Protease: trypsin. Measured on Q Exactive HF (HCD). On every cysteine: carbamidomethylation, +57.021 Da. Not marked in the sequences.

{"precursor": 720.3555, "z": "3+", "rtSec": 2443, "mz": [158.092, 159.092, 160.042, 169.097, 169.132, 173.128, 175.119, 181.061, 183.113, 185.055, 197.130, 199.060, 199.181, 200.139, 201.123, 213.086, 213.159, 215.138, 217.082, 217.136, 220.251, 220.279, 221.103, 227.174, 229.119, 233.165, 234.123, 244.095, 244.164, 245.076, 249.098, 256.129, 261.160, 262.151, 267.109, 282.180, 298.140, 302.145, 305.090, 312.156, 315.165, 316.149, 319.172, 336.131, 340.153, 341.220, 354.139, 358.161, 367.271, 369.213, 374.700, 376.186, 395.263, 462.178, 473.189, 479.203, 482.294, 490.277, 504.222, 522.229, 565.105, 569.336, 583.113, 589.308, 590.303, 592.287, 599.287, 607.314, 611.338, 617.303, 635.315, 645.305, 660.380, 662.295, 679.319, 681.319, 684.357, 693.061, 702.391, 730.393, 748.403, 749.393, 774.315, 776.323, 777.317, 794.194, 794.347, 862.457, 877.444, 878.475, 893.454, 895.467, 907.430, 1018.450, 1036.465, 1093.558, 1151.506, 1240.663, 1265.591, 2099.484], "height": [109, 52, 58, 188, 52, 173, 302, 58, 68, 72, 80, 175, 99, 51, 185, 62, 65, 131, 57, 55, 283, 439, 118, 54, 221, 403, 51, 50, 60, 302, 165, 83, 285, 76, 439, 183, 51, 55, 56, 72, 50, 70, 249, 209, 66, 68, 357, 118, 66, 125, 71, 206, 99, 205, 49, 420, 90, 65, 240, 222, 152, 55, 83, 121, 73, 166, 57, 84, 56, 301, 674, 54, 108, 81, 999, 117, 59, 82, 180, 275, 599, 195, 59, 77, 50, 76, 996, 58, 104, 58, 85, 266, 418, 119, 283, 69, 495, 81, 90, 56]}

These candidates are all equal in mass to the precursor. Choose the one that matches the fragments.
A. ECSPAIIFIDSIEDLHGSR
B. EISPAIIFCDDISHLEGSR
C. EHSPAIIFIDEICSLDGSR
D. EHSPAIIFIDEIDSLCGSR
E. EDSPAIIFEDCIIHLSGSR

D
Match counts for b and y ions: 3 for A, 4 for B, 14 for C, 17 for D and 5 for E.

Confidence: 99%
Peak assignments: y1-NH3 (158.09), int. PA (169.10), int. SL-CO (173.13), y1 (175.12), int. SL-H2O (183.11), int. II-CO (199.18), int. SL (201.12), int. DE-CO (217.08), int. II (227.17), int. ID (229.12), int. IF-CO (233.17), int. DE (245.08), b2-H2O (249.10), int. SPA (256.13), int. IF (261.16), y2 (262.15), b2 (267.11), int. PAI (282.18), int. IDS-H2O (298.14), y3-NH3 (302.15), int. CGS (305.09), int. IDS (316.15), y3 (319.17), b3-H2O (336.13), int. IDE-H2O (340.15), b3 (354.14), int. IDE (358.16), int. SPAI (369.21), b7^2 (374.70), int. FID (376.19), int. PAII (395.26), y4-NH3 (462.18), int. DEID (473.19), y4 (479.20), b5-H2O (504.22), b5 (522.23), y5 (592.29), b6-H2O (617.30), b6 (635.32), y6-NH3 (662.30), y6 (679.32), b7-H2O (730.39), b7 (748.40), y7-NH3 (777.32), y7 (794.35), b8 (895.47), y8 (907.43), y9 (1036.47), y10 (1151.51)